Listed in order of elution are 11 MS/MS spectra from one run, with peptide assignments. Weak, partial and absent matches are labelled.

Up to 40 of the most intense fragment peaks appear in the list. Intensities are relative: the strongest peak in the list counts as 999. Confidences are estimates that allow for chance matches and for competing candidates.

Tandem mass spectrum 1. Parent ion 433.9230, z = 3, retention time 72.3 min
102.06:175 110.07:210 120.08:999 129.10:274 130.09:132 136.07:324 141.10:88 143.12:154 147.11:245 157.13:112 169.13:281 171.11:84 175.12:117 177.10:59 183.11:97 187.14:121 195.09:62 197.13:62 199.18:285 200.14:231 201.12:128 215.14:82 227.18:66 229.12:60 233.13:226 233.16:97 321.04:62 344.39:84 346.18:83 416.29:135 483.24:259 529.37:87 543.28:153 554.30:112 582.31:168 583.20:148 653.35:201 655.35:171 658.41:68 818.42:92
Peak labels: 102.06 imm. E; 129.10 y1-H2O+; 130.09 y1-NH3+; 147.11 y1+; 416.29 y4+; 529.37 y5+; 543.28 b5+; 658.41 y6+
Plausible peptides:
  KVGEEVEIVGIK - 0.90
Precursor neutral mass: 1298.747 Da

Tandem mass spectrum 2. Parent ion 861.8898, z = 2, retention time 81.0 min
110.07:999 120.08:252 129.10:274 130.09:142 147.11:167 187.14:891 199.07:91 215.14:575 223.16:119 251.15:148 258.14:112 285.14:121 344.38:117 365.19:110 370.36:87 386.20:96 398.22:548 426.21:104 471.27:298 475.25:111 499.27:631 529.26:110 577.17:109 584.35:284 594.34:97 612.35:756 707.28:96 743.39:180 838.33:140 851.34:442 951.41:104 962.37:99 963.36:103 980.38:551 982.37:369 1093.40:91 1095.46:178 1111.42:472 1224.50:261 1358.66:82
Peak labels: 110.07 imm. H; 120.08 imm. F; 129.10 y1-H2O+; 130.09 y1-NH3+; 147.11 y1+; 187.14 a2+; 215.14 b2+; 223.16 int(HL-CO); 251.15 int(HL); 258.14 y2-NH3+; 285.14 int(FH); 386.20 y3-H2O+; 398.22 int(IFH); 471.27 a4+; 475.25 y4+; 499.27 b4+; 529.26 int(FHLM); 577.17 int(PC(gsh)A); 584.35 a5+; 594.34 b5-H2O+; 612.35 b5+; 743.39 b6+; 962.37 y6-H2O+; 963.36 y6-NH3+; 980.38 y6+; 1093.40 y7-H2O+; 1111.42 y7+; 1224.50 y8+
Plausible peptides:
  TIFHLMPC(gsh)AEQK - 0.90
Precursor neutral mass: 1721.765 Da

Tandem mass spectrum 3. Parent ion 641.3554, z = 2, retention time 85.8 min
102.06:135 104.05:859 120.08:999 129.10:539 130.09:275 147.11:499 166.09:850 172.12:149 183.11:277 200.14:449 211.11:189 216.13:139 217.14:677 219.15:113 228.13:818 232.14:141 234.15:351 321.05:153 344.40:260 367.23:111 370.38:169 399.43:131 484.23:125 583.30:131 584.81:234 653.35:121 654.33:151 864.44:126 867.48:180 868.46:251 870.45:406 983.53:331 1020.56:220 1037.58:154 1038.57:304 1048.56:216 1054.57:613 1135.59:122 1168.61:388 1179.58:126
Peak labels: 129.10 y1-H2O+; 130.09 y1-NH3+; 147.11 y1+; 200.14 a2+; 211.11 b2-NH3+; 216.13 y2-H2O+; 228.13 b2+; 234.15 y2+; 584.81 y11++; 864.44 b8+; 870.45 y8+; 983.53 y9+; 1020.56 a10+; 1048.56 b10+; 1054.57 y10+; 1135.59 b11+; 1168.61 y11+
Plausible peptides:
  INALETVTIASK + a sodium ion in place of a proton (+21.982 Da) (site open) - 0.90
Precursor neutral mass: 1280.696 Da

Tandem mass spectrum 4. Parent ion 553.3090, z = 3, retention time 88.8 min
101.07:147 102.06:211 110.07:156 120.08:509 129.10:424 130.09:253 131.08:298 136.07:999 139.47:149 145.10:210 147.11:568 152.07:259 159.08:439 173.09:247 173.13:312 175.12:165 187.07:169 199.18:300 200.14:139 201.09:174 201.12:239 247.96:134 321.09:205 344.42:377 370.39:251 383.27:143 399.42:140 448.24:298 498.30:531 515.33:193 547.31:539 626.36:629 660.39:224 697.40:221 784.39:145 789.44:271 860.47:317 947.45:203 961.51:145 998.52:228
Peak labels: 101.07 imm. Q; 102.06 imm. E; 129.10 y1-H2O+; 130.09 y1-NH3+; 147.11 y1+; 200.14 y2-H2O+; 201.12 y2-NH3+; 383.27 b3+; 448.24 y4+; 498.30 b4+; 547.31 y5+; 626.36 b5+; 660.39 y6+; 697.40 b6+; 789.44 y7+; 860.47 y8+; 961.51 y9+; 998.52 b9+
Plausible peptides:
  RLIDQATAEIVETAK - 0.99
Precursor neutral mass: 1656.905 Da

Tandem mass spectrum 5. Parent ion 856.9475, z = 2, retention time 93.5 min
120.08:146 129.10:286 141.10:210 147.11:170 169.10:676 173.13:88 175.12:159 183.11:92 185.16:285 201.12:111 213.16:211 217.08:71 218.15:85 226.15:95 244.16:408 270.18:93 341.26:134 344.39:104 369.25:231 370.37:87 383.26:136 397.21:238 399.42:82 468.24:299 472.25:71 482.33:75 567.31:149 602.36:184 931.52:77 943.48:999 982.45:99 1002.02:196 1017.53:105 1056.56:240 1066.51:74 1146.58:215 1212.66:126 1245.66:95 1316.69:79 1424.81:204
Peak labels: 120.08 imm. F; 129.10 y1-H2O+; 141.10 a2+; 147.11 y1+; 169.10 b2+; 226.15 y2-H2O+; 244.16 y2+; 397.21 b4+; 468.24 b5+; 567.31 b6+; 982.45 b10+; 1017.53 y9+; 1146.58 y10+; 1245.66 y11+; 1316.69 y12+
Plausible peptides:
  PAVEAVENGDIQFVPK - 0.99
Precursor neutral mass: 1711.880 Da

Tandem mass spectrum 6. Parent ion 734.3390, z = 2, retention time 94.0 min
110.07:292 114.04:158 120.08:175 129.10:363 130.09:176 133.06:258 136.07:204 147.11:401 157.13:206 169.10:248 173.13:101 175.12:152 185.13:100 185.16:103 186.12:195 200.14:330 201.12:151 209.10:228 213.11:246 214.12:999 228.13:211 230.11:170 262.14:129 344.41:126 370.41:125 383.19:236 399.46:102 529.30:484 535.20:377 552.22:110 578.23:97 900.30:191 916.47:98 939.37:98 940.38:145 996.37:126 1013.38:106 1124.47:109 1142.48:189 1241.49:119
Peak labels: 129.10 y1-H2O+; 130.09 y1-NH3+; 136.07 imm. Y; 147.11 y1+; 186.12 a3+; 214.12 b3+; 262.14 y2+; 383.19 int(PAVD); 529.30 y5+; 939.37 b9+
Plausible peptides:
  GGVIPGEYIPAVDK with an iron(III) ion in place of three protons (+52.911 Da) (unlocalised) - 0.40
Precursor neutral mass: 1466.663 Da

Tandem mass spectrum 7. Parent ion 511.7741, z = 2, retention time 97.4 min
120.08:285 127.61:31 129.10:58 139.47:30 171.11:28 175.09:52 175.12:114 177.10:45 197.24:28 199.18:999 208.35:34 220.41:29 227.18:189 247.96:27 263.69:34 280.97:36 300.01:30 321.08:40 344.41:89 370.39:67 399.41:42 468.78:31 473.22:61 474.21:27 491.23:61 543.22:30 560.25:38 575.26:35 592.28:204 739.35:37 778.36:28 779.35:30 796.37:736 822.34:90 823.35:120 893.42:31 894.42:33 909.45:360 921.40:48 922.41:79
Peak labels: 120.08 imm. F; 171.11 int(LG); 175.12 y1+; 199.18 a2+; 227.18 b2+; 473.22 y3-H2O+; 491.23 y3+; 575.26 y4-NH3+; 592.28 y4+; 739.35 y5+; 778.36 y6-H2O+; 779.35 y6-NH3+; 796.37 y6+; 909.45 y7+
Plausible peptides:
  ILGFTW(ox)NR - 0.75
Precursor neutral mass: 1021.534 Da

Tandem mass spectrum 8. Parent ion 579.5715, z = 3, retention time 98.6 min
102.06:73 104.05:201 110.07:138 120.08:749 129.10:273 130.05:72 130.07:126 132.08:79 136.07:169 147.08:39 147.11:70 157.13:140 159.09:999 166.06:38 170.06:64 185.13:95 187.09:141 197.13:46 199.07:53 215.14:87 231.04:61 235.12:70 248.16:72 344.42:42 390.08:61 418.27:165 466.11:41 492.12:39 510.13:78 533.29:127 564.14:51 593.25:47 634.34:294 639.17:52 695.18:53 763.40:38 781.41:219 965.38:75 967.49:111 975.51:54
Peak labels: 102.06 imm. E; 104.05 imm. M; 120.08 imm. F; 129.10 y1-H2O+; 147.11 y1+; 159.09 imm. W; 197.13 int(LT-H2O); 215.14 int(LT); 248.16 y2+; 418.27 y4+; 492.12 b2-H2O+; 510.13 b2+; 533.29 y5+; 634.34 y6+; 639.17 b3+; 763.40 y7-H2O+; 781.41 y7+; 967.49 y8+
Plausible peptides:
  C(gsh)TEMWFTDGLTK - 0.85
Precursor neutral mass: 1735.693 Da

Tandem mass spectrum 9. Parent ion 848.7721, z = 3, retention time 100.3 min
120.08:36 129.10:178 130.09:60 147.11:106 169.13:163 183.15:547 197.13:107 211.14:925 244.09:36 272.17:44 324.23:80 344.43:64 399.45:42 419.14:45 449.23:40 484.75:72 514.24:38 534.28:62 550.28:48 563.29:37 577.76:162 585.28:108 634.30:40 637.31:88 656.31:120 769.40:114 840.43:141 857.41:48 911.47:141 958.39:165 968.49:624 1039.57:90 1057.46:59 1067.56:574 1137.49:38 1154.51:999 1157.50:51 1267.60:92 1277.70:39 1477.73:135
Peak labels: 120.08 imm. F; 129.10 y1-H2O+; 130.09 y1-NH3+; 147.11 y1+; 169.13 int(VP-CO); 183.15 int(PI-CO); 197.13 int(VP); 211.14 int(PI); 324.23 int(PII); 419.14 int(PVC(cys)); 449.23 y4+; 484.75 b11++; 514.24 b5+; 534.28 b12++; 550.28 y5+; 577.76 y10++; 585.28 b6+; 634.30 y11++; 637.31 y6+; 656.31 b7+; 769.40 b8+; 840.43 b9+; 911.47 b10+; 958.39 y8+; 968.49 b11+; 1039.57 a12+; 1057.46 y9+; 1067.56 b12+; 1137.49 y10-NH3+; 1154.51 y10+; 1267.60 y11+; 1277.70 b14+; 1477.73 y13+
Plausible peptides:
  TGAFHAAIAAGVPIIPVC(cys)VSTTSNK - 0.85
Precursor neutral mass: 2543.294 Da

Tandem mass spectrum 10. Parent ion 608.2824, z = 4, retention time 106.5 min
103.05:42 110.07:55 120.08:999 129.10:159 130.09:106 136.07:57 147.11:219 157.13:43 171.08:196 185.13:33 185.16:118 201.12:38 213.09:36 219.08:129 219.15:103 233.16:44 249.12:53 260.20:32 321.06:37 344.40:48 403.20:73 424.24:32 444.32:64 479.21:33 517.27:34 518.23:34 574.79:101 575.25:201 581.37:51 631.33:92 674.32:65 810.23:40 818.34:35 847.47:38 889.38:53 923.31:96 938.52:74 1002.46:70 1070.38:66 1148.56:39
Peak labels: 110.07 imm. H; 120.08 imm. F; 129.10 y1-H2O+; 130.09 y1-NH3+; 147.11 y1+; 157.13 int(AL-CO); 185.13 int(AL); 219.08 a2+; 260.20 y2+; 424.24 y7++; 444.32 y4+; 517.27 y9++; 574.79 y10++; 581.37 y5+; 631.33 y11++; 810.23 b8+; 847.47 y7+; 923.31 b9+; 1070.38 b10+; 1148.56 y10+
Plausible peptides:
  DMGGLPDALFVIDADHEHIAIK with an iron(III) ion in place of three protons (+52.911 Da) (unlocalised) - 0.90
Precursor neutral mass: 2429.100 Da

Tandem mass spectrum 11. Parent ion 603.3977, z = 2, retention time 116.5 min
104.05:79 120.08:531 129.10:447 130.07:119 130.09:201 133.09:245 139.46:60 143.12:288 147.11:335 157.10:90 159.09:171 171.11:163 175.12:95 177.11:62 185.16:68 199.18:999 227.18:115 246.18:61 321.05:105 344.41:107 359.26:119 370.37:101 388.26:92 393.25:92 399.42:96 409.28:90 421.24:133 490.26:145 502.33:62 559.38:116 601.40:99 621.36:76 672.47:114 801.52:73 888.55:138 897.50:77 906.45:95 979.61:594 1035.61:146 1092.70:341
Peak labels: 129.10 y1-H2O+; 130.09 y1-NH3+; 147.11 y1+; 199.18 a2+; 227.18 b2+; 246.18 y2+; 359.26 y3+; 421.24 int(LN(-nh3)LP); 559.38 y5+; 672.47 y6+; 979.61 y9+; 1092.70 y10+
Plausible peptides:
  LLN(-nh3)LPLSILVK - 0.70
Precursor neutral mass: 1204.781 Da

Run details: A multicistronic plasmid carrying several genes relevant to a synthetic cell, forming a partial minimal genome, was expressed in the recombinant PURE cell-free system. PURE reactions (37 °C, 16 h) digested overnight with trypsin in ammonium bicarbonate; nano-LC C18 (50 cm, 105 min gradient) on Q Exactive Plus, data-dependent top-10 HCD. Experimental condition: material: cell-free expression reaction (PURE system); time: 16 h at 37 °C; extract: tryptic digest. Proteins were cut into peptides with trypsin.